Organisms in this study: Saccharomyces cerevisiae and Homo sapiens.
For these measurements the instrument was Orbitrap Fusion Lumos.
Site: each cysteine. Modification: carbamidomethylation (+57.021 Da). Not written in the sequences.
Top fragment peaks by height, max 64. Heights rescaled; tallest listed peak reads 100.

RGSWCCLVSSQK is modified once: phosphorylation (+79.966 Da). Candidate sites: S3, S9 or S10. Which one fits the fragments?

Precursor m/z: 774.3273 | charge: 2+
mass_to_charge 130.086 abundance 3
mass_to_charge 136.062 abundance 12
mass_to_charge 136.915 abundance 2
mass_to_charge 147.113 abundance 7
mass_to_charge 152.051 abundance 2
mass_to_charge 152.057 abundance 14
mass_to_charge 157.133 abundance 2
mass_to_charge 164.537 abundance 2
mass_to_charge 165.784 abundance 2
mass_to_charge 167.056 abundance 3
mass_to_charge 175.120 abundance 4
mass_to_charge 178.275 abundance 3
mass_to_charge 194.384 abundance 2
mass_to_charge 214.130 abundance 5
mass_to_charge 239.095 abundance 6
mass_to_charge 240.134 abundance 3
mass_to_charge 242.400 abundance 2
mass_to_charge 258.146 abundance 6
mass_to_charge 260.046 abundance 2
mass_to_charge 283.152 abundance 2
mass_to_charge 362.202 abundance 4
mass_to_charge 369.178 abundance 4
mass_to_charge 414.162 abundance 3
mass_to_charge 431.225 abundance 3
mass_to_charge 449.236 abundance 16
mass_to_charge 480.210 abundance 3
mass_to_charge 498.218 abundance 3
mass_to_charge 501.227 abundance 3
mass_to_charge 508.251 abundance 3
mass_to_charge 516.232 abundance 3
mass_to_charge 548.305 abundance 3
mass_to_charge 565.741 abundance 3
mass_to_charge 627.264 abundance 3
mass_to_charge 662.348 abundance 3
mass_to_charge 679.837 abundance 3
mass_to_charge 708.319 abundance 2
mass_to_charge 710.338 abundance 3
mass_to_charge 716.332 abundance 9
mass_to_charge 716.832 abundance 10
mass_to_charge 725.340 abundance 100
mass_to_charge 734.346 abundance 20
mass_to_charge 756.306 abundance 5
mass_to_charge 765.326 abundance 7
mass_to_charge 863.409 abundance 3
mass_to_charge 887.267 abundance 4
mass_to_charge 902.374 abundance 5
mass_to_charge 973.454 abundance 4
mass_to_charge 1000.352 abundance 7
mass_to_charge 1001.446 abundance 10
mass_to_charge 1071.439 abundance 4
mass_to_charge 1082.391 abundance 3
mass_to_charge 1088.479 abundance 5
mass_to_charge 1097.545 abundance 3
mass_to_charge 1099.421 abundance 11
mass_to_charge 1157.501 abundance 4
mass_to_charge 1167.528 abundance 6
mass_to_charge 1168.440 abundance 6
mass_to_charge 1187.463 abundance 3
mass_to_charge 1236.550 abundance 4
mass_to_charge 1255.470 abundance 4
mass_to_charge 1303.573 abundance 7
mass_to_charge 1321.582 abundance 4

The fragment evidence, y4+ at 449.236, b7+ at 1000.352 and b8+ at 1099.421, agrees with S3 but not with S9. With the modification on S3 there is a fit to y4+ at 449.236, b7+ at 1000.352 and b8+ at 1099.421; with it on S10 there is not. The modified residue is S3: RGS[Phospho]WCCLVSSQK.

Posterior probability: 0.99
Peak annotations: 147.113: y1+; 362.202: y3+; 449.236: y4+; 548.305: y5+; 1167.528: y9+; 214.130: b2+; 887.267: b6+; 1000.352: b7+; 1099.421: b8+; 130.086: y1-NH3+; 258.146: y2-NH3+; 431.225: y4-H2O+; 1236.550: y10-H3PO4+; 283.152: b3-H3PO4+; 902.374: b7-H3PO4+; 1001.446: b8-H3PO4+; 1082.391: b8-NH3+; 501.227: b8-H3PO4++; 1088.479: b9-H3PO4+; 1168.440: b9-H2O+; 1255.470: b10-H2O+; 1303.573: b11-H3PO4+; 1071.439: a8+; 725.340: prec-H3PO4++; 765.326: prec-H2O++